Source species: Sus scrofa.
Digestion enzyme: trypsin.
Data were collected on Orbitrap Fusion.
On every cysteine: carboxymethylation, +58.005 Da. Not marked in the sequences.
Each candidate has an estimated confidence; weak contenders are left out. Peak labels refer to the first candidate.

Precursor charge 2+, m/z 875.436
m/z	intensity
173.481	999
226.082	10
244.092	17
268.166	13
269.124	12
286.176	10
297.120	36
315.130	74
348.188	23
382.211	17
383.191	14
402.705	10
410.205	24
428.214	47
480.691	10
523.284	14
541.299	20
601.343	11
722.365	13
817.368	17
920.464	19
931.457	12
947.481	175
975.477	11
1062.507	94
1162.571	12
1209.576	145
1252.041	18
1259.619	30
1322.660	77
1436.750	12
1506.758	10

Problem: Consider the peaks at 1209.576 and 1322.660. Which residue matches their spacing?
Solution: The separation is 113.084, consistent with leucine or isoleucine (L/I) at residue mass 113.084.

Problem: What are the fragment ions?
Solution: 348.188 -> y3 +SNK | 722.365 -> y7 | 947.481 -> y9 +PQ | 1062.507 -> y10 +D | 1209.576 -> y11 +F | 1322.660 -> y12 +L | 244.092 -> b2 +EN | 315.130 -> b3 +A | 428.214 -> b4 +L | 541.299 -> b5 +L | 226.082 -> b2-H2O | 297.120 -> b3-H2O | 410.205 -> b4-H2O | 523.284 -> b5-H2O

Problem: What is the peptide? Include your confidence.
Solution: ENALLFDPQSSSISNK [almost certain]

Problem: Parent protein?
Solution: Aminopeptidase N (ANPEP, P15145), residues 359 to 374; number of other genes with the same peptide: 15.

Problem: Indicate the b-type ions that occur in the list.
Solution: b2, b3, b4 and b5.